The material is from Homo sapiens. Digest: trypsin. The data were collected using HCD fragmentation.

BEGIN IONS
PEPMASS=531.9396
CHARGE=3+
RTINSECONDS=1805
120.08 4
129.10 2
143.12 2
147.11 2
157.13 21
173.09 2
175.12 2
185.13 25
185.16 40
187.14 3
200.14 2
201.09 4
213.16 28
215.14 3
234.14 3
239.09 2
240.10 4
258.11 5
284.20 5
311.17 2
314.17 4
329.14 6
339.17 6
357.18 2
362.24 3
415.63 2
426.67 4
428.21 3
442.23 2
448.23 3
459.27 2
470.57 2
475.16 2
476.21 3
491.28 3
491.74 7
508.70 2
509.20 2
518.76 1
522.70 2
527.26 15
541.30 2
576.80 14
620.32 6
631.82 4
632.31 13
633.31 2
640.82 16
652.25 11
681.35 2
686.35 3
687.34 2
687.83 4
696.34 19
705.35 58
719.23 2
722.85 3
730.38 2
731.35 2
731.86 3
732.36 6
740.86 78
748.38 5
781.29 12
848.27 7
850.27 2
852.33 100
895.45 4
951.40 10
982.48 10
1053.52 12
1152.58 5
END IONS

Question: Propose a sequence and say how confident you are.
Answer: IAEQVASFQEEKSK (99%)

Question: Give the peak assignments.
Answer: 120.08 is immonium F, 129.10 is y1-H2O, 147.11 is y1, 157.13 is a2, 173.09 is int AE-CO, 185.13 is b2, 201.09 is int AE, 234.14 is y2, 240.10 is int EQ-H2O, 258.11 is int EQ, 314.17 is b3, 329.14 is int AEQ, 339.17 is int EQV-H2O, 357.18 is int EQV, 362.24 is y3, 428.21 is int AEQV, 442.23 is b4, 448.23 is y7++, 470.57 is y12+++, 491.28 is y4, 491.74 is y8++, 527.26 is y9++, 541.30 is b5, 576.80 is y10++, 620.32 is y5, 631.82 is y11-H2O++, 632.31 is y11-NH3++, 640.82 is y11++, 681.35 is b7-H2O, 696.34 is y12-H2O++, 705.35 is y12++, 730.38 is y6-H2O, 731.35 is y6-NH3, 731.86 is y13-H2O++, 732.36 is y13-NH3++, 740.86 is y13++, 748.38 is y6, 895.45 is y7, 982.48 is y8, 1053.52 is y9, 1152.58 is y10